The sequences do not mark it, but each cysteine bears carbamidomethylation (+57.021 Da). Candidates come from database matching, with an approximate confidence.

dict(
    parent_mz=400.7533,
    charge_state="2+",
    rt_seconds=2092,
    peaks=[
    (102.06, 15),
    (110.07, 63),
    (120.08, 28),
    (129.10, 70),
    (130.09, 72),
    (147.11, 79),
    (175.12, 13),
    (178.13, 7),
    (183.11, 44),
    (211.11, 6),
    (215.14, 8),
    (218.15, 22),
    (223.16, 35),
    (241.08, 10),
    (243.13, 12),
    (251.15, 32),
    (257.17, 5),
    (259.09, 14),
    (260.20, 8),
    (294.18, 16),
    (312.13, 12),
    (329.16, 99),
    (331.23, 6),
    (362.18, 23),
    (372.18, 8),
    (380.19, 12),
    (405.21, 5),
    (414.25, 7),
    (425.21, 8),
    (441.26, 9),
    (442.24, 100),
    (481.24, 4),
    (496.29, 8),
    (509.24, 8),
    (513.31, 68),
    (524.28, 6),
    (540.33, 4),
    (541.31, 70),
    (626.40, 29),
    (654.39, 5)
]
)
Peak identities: 147.11 -> y1 +K | 260.20 -> y2 +I | 329.16 -> b3 +RGD | 442.24 -> b4 +I | 541.31 -> b5 +V | 654.39 -> b6 +I | 129.10 -> y1-H2O | 130.09 -> y1-NH3 | 312.13 -> b3-NH3 | 425.21 -> b4-NH3 | 524.28 -> b5-NH3 | 414.25 -> a4 | 513.31 -> a5 | 626.40 -> a6
Suggested sequence: RGDIVIK
ID confidence: 90%
Not ruled out: DGRLVIK (prob. 5%)
PTMs: none
Chemical formula: C35H65N11O10
Calculated mass: 799.4916 Da
Intensity explained: 60%
Bond coverage: 4 of 6
Species: Fusobacterium nucleatum
Residues the ladder does not order: R1-D3

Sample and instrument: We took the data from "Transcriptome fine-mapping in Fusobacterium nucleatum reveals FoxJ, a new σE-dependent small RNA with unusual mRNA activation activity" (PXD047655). Sample organism: Fusobacterium nucleatum subsp. nucleatum ATCC 23726. The sample: strain: ATCC 23726; material: cells; genome: NZ_CP028109.1. Enzymatic digestion was performed using trypsin. The instrument in this experiment was Orbitrap Fusion; ions were fragmented by HCD.